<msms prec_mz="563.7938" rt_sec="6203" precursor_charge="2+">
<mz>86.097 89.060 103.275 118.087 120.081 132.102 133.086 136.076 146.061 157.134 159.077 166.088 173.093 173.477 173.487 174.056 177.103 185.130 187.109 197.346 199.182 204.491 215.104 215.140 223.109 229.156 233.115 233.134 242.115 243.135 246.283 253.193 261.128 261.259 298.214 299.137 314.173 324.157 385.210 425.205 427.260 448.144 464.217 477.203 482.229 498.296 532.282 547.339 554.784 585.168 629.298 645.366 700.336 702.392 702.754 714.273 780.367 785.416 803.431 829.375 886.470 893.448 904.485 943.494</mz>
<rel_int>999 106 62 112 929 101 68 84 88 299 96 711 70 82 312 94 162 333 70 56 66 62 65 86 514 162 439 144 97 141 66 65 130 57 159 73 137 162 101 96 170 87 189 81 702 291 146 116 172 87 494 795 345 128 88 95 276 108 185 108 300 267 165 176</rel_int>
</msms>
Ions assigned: 86.097 (Imm-L/I), 120.081 (Imm-F), 157.134 (a2), 159.077 (internal-GT), 166.088 (y1), 185.130 (b2), 215.140 (internal-LE-CO), 223.109 (y2), 243.135 (internal-LE), 298.214 (b3), 314.173 (internal-LEA), 324.157 (y3), 425.205 (y4), 427.260 (b4), 464.217 (y5-H2O), 482.229 (y5), 498.296 (b5), 629.298 (y6), 645.366 (b6), 700.336 (y7), 702.392 (b7), 803.431 (b8), 829.375 (y8), 886.470 (b9-H2O), 904.485 (b9), 943.494 (b10-H2O)
Putative peptide: ALLEAFGTTGF
Confidence in the match: confident
Runners-up: -
Modified residues: none
Theoretical neutral mass: 1125.5706 Da
Backbone bonds with an ion: 9 of 10
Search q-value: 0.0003
Taxon: Homo sapiens

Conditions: The sample was obtained from Homo sapiens. Keep in mind that nobody digested this sample with a protease before measuring it. These spectra were measured on Orbitrap Fusion.